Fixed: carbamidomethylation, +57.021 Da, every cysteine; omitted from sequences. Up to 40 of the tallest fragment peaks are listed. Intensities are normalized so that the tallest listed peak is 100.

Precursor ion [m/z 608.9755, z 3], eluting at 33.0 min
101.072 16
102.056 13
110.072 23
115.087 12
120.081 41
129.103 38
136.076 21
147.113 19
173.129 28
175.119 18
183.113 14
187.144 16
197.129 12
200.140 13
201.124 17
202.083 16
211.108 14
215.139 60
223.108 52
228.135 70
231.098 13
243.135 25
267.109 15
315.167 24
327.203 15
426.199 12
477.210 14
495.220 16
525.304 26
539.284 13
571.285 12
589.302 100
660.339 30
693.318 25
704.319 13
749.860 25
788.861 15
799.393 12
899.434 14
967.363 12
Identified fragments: imm(E) = 102.056; imm(H) = 110.072; y1 = 175.119; a2 = 200.140; b2-NH3 = 211.108; b2 = 228.135; b3 = 327.203; y9^2 = 571.285; y11^2 = 693.318; y12^2 = 749.860; y13^2 = 799.393; y7 = 899.434
Top hit: LNVLEDELDNTHKER
Confidence: 90%
Mods: none
Molecular formula: C76H125N23O29
Monoisotopic mass: 1823.9014 Da
Error: +1.8 ppm
Intensity explained: 27%
Bonds covered: 6 of 14
Protein: Major antigen-like (LOC116302483, A0A6P8IMP2)
Residues: 686-700
Measured neutral mass: 1823.905 Da

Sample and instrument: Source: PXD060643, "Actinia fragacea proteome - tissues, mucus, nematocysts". Source species: Actinia fragacea. The sample: extract: SDT buffer protein extract, trypsin digest. The sample was digested using trypsin. MS2 spectra: HCD, acquired on Q Exactive HF.